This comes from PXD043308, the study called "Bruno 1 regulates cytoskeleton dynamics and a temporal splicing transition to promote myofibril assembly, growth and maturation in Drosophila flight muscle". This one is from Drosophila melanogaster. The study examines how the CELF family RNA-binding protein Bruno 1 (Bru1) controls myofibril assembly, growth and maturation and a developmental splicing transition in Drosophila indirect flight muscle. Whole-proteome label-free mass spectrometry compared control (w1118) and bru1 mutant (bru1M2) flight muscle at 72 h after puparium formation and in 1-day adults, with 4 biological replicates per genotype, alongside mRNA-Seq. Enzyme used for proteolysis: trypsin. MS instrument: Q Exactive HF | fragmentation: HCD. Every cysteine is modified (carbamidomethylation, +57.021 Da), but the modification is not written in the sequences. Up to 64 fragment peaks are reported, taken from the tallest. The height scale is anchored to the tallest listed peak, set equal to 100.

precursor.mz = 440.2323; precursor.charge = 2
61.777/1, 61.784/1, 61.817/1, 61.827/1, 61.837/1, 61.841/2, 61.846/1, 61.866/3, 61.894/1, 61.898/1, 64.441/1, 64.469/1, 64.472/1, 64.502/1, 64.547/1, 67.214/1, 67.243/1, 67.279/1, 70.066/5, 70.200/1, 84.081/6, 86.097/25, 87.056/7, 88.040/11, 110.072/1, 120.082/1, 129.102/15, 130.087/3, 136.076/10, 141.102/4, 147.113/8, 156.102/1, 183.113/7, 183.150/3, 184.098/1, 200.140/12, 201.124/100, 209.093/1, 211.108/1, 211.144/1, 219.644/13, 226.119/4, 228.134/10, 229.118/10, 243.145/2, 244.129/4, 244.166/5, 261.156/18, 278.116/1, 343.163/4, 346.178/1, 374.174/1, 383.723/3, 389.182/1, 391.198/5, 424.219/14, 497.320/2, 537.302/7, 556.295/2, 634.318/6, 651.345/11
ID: DLNLYNK (0.99)
PTMs: none; Precursor mass error: +0.3 ppm; Bonds covered: 5 of 6; Protein's organism: Drosophila melanogaster
Explained peaks: 84.08 = Imm-K-NH3 | 86.10 = Imm-L/I | 87.06 = Imm-N | 88.04 = a1 | 129.10 = y1-H2O | 130.09 = y1-NH3 | 136.08 = Imm-Y | 147.11 = y1 | 200.14 = int. LN-CO | 201.12 = a2 | 211.11 = b2-H2O | 228.13 = int. LN | 229.12 = b2 | 243.15 = y2-H2O | 244.13 = y2-NH3 | 261.16 = y2 | 278.12 = int. YN | 343.16 = b3 | 391.20 = int. NLY | 424.22 = y3 | 537.30 = y4 | 634.32 = y5-NH3 | 651.35 = y5